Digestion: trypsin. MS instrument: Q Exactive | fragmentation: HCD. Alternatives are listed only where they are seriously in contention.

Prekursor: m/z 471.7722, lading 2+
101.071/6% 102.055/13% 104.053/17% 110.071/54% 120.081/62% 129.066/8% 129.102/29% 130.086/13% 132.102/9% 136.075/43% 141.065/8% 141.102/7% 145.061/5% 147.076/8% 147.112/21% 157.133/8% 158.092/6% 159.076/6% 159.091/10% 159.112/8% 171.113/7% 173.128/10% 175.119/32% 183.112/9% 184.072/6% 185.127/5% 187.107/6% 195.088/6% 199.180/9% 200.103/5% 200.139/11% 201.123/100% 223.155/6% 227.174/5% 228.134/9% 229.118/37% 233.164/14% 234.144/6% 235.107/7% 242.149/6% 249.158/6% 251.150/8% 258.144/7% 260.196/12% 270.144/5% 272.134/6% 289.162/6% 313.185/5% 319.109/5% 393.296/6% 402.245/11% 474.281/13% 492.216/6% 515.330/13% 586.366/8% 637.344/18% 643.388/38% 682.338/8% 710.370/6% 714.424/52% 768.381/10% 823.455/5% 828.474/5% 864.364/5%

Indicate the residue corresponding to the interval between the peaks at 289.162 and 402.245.
The peaks are 113.083 apart, matching leucine or isoleucine (L/I) with residue mass 113.084.

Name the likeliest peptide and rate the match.
DLAGALINR
Probability correct: 99%

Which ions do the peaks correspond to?
mz,ion
158.092,y1-NH3+
175.119,y1+
200.103,AGA internal
201.123,a2+
229.118,b2+
242.149,LAG internal
272.134,y2-NH3+
289.162,y2+
313.185,LAGA internal
402.245,y3+
515.330,y4+
586.366,y5+
643.388,y6+
714.424,y7+

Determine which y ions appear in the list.
y1, y2, y3, y4, y5, y6 and y7.

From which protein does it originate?
LD11307p (Dmel\CG8545, A1Z909), residues 374 to 382.

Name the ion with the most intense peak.
Peak at m/z 201.123, assigned a2+: the first 2 residues (DL), charge 1+, minus CO.